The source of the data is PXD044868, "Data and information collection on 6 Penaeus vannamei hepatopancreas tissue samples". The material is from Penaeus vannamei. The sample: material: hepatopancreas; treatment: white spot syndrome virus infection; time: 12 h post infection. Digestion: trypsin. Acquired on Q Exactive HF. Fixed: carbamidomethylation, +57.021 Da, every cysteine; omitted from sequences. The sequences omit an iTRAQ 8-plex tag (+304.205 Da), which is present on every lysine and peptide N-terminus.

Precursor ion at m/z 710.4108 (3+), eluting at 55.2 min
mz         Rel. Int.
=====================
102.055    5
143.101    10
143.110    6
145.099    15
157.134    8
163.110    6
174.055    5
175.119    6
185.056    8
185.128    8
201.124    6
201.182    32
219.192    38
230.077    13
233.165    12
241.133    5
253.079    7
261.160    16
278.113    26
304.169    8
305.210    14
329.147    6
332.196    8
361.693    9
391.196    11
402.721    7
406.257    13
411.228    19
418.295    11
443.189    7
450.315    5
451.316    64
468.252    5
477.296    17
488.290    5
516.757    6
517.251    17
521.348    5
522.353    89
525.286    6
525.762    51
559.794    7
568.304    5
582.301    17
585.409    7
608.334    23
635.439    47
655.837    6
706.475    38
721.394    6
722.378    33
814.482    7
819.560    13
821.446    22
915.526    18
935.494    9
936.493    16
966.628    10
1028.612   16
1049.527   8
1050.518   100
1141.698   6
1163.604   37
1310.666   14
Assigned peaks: 451.316 (y1+ +K) | 522.353 (y2+ +A) | 635.439 (y3+ +I) | 706.475 (y4+ +A) | 819.560 (y5+ +L) | 966.628 (y6+ +F) | 406.257 (b1+ +T) | 477.296 (b2+ +A) | 608.334 (b3+ +M) | 722.378 (b4+ +N) | 821.446 (b5+ +V) | 935.494 (b6+ +N) | 1050.518 (b7+ +D) | 1163.604 (b8+ +I) | 1310.666 (b9+ +F) | 157.134 (int LA-CO) | 185.128 (int LA) | 230.077 (int ND) | 233.165 (int IF-CO) | 261.160 (int IF) | 329.147 (int VND) | 332.196 (int FLA) | 443.189 (int NVND) | 305.210 (whole tag)
Suggested sequence: TAMNVNDIFLAIAK
Confidence: 99%
Close rivals: none
Elemental formula: C82[13C]14H161N23[15N]2O26S; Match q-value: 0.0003; Neutral mass: 2128.211 Da